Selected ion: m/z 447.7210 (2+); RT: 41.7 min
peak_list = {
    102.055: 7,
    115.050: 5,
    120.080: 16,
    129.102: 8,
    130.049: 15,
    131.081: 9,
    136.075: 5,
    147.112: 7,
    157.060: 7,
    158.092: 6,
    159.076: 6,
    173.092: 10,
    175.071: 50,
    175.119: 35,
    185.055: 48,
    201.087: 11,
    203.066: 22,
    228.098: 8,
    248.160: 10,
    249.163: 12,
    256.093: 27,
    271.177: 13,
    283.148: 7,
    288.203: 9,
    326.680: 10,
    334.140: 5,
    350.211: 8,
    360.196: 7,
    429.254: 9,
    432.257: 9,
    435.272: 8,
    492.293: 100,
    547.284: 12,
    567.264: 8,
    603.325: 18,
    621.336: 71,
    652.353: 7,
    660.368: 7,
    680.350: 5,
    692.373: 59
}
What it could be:
#1 DSAEGFLR: 99%
Modified residues: none; Calculated monoisotopic mass: 893.4243 Da; Mass error: +3.5 ppm; Share of listed intensity explained: 76%; Bonds covered: 6 of 7; Source protein: Serotransferrin (LOC113916747, A0A6J2CBT6); Taxon: Zalophus californianus; Order not shown by the fragments: D1-S2
Interpreted peaks: 102.055: Imm-E | 120.080: Imm-F | 131.081: internal SA-CO | 158.092: y1-NH3 | 159.076: internal SA | 173.092: internal AE-CO | 175.071: a2 | 175.119: y1 | 185.055: b2-H2O | 201.087: internal AE | 203.066: b2 | 256.093: b3-H2O | 271.177: y2-NH3 | 288.203: y2 | 334.140: internal EGF | 435.272: y3 | 492.293: y4 | 603.325: y5-H2O | 621.336: y5 | 692.373: y6

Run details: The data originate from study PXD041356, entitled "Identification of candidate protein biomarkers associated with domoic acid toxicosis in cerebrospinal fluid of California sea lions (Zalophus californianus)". Organism(s): Zalophus californianus. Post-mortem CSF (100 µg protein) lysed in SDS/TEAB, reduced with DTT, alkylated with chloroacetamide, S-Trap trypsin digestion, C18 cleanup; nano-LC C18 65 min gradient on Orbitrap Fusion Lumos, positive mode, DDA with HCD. Conditions of this sample: material: cerebrospinal fluid; setting: stranded animals in rehabilitation, collected post-mortem. Proteolysis was carried out with trypsin. The spectra were recorded on Orbitrap Fusion Lumos.